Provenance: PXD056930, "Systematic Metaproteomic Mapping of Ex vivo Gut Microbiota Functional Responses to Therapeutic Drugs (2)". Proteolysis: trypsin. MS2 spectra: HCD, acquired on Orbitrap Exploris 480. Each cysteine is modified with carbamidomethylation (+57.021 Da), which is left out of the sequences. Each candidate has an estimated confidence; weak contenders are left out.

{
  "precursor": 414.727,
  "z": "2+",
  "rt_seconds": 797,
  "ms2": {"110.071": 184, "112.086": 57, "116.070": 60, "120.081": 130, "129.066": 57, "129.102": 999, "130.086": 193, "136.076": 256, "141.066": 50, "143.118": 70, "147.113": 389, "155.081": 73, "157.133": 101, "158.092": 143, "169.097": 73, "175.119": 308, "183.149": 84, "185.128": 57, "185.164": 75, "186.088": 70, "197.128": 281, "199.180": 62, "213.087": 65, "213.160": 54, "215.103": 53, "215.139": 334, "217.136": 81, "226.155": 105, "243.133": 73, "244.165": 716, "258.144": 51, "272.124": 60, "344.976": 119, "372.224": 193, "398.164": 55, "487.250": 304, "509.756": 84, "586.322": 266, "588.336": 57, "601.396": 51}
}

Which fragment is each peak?
129.10 y1-H2O
130.09 y1-NH3
147.11 y1
215.14 a2
226.16 y2-H2O
243.13 b2
244.17 y2
272.12 int(VDG)
372.22 y4
487.25 y5
586.32 y6

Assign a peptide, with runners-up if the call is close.
EIVDGAPK (high)

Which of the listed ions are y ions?
y1, y2, y4, y5 and y6.